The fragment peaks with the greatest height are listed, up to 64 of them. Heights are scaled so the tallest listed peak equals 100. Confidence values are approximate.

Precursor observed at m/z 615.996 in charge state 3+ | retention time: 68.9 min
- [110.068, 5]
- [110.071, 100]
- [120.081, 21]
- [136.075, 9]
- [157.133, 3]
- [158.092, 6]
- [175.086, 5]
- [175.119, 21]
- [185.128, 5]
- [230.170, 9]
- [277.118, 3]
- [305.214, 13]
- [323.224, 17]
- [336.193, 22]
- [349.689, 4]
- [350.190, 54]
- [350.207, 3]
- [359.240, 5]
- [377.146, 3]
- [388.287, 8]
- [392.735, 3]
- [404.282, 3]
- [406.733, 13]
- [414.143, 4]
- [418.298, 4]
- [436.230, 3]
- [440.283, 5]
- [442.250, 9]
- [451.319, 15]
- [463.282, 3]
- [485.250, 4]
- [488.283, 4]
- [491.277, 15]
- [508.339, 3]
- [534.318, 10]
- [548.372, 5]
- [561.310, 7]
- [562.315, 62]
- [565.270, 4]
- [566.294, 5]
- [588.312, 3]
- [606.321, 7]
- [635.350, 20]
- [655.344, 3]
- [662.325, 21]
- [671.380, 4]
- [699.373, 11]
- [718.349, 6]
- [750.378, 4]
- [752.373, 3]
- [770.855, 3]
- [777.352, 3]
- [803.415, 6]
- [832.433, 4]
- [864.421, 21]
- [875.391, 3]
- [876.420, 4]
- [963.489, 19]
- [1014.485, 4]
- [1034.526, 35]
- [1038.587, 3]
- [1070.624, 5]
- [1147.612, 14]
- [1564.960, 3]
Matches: {"[TMTpro]-GEAHLAVNDFELAR": "very high"}
Monoisotopic mass: 1844.9706 Da; Share of listed intensity explained: 69%; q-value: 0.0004; Protein: Peptidyl-prolyl cis-trans isomerase FKBP4 (FKBP4, Q02790); Protein's organism: Homo sapiens; Measured neutral mass: 1844.966 Da; Order not fixed by the main ion series: G1-E2, L12-A13
Fragment matches:
- [110.068, 5] unknown
- [110.071, 100] immonium H
- [120.081, 21] immonium F
- [136.075, 9] unknown
- [157.133, 3] LA-CO internal
- [158.092, 6] y1-NH3
- [175.086, 5] unknown
- [175.119, 21] y1
- [185.128, 5] LA internal
- [230.170, 9] unknown
- [277.118, 3] FE internal
- [305.214, 13] tag ion
- [323.224, 17] unknown
- [336.193, 22] unknown
- [349.689, 4] unknown
- [350.190, 54] b4(2+)
- [350.207, 3] unknown
- [359.240, 5] y3
- [377.146, 3] NDF internal
- [388.287, 8] unknown
- [392.735, 3] unknown
- [404.282, 3] unknown
- [406.733, 13] b5(2+)
- [414.143, 4] unknown
- [418.298, 4] unknown
- [436.230, 3] unknown
- [440.283, 5] unknown
- [442.250, 9] b6(2+)
- [451.319, 15] unknown
- [463.282, 3] a2
- [485.250, 4] unknown
- [488.283, 4] y4
- [491.277, 15] b2
- [508.339, 3] unknown
- [534.318, 10] a3
- [548.372, 5] unknown
- [561.310, 7] unknown
- [562.315, 62] b3
- [565.270, 4] unknown
- [566.294, 5] unknown
- [588.312, 3] unknown
- [606.321, 7] b9(2+)
- [635.350, 20] y5
- [655.344, 3] unknown
- [662.325, 21] unknown
- [671.380, 4] a4
- [699.373, 11] b4
- [718.349, 6] unknown
- [750.378, 4] y6
- [752.373, 3] unknown
- [770.855, 3] unknown
- [777.352, 3] unknown
- [803.415, 6] unknown
- [832.433, 4] unknown
- [864.421, 21] y7
- [875.391, 3] unknown
- [876.420, 4] unknown
- [963.489, 19] y8
- [1014.485, 4] unknown
- [1034.526, 35] y9
- [1038.587, 3] unknown
- [1070.624, 5] unknown
- [1147.612, 14] y10
- [1564.960, 3] unknown

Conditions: Derived from Homo sapiens. The enzyme used for digestion was trypsin. The instrument in this experiment was Orbitrap Exploris 480; ions were fragmented by HCD.